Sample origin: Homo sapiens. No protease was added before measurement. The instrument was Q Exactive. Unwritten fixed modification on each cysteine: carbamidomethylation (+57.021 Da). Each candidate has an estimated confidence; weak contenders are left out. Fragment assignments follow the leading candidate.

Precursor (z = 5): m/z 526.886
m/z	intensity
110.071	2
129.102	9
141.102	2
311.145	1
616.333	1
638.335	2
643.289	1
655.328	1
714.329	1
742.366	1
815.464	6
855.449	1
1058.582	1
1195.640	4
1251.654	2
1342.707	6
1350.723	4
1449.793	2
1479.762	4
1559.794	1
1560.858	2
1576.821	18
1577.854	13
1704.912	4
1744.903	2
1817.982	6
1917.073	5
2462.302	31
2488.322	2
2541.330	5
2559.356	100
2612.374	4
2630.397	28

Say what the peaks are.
{"815.464": "y6", "1058.582": "y8", "1195.640": "y9", "1342.707": "y10", "1479.762": "y11", "1576.821": "y12", "1704.912": "y13", "1817.982": "y14", "1917.073": "y15", "2462.302": "y20", "2559.356": "y21", "714.329": "b7", "2541.330": "b21", "1559.794": "y12-NH3", "141.102": "a2", "2630.397": "parent", "110.071": "imm. H"}

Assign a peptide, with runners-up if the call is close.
{"APSRNGMVLKPHFHKDWQRRVA": "99%"}

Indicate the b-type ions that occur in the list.
b7 and b21.

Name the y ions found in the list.
y6, y8, y9, y10, y11, y12, y13, y14, y15, y20 and y21.

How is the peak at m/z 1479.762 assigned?
The ion y11 accounts for m/z 1479.762: the last 11 residues (HFHKDWQRRVA), charge 1+.